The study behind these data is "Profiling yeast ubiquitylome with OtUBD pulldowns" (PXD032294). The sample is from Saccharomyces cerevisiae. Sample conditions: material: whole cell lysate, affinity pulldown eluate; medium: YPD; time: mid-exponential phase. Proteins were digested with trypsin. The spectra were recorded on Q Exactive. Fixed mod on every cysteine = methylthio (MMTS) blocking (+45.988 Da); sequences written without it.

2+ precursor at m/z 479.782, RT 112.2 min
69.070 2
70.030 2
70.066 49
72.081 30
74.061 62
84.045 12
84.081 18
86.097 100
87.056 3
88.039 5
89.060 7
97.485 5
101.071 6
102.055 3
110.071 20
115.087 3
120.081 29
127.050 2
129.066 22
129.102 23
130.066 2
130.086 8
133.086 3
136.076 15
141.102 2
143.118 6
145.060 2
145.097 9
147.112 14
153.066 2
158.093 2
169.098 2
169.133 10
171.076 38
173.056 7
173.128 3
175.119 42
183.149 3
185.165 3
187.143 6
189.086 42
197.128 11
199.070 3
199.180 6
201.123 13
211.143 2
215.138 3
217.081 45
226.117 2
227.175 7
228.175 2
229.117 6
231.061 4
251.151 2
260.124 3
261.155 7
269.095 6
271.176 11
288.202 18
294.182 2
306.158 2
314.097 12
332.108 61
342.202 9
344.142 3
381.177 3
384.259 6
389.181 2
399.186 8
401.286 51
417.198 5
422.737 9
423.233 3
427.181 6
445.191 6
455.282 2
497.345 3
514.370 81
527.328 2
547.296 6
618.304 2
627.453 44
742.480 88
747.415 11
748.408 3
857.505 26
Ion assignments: 175.12 -> y1 +R; 288.20 -> y2 +I; 401.29 -> y3 +L; 514.37 -> y4 +L; 627.45 -> y5 +L; 742.48 -> y6 +D; 857.51 -> y7 +D; 217.08 -> b2 +TD; 332.11 -> b3 +D; 445.19 -> b4 +L; 158.09 -> y1-NH3; 271.18 -> y2-NH3; 384.26 -> y3-NH3; 497.35 -> y4-NH3; 199.07 -> b2-H2O; 314.10 -> b3-H2O; 427.18 -> b4-H2O; 74.06 -> a1; 189.09 -> a2; 417.20 -> a4; 199.18 -> internal LL-CO; 201.12 -> internal DL-CO; 227.18 -> internal LL; 229.12 -> internal DL; 231.06 -> internal DD; 342.20 -> internal DLL; 344.14 -> internal DDL; 455.28 -> internal DLLL; 86.10 -> immonium L/I; 88.04 -> immonium D
ID: TDDLLLIR (0.99)
Mods: none | Calculated monoisotopic mass: 957.5495 Da | Share of listed intensity explained: 62% | Backbone bonds with an ion: 7 of 7 | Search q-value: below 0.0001 | Protein match: DNA damage-inducible protein 1 (DDI1, P40087) | Protein's organism: Saccharomyces cerevisiae | Measured neutral mass: 957.549 Da | Order taken from the database: none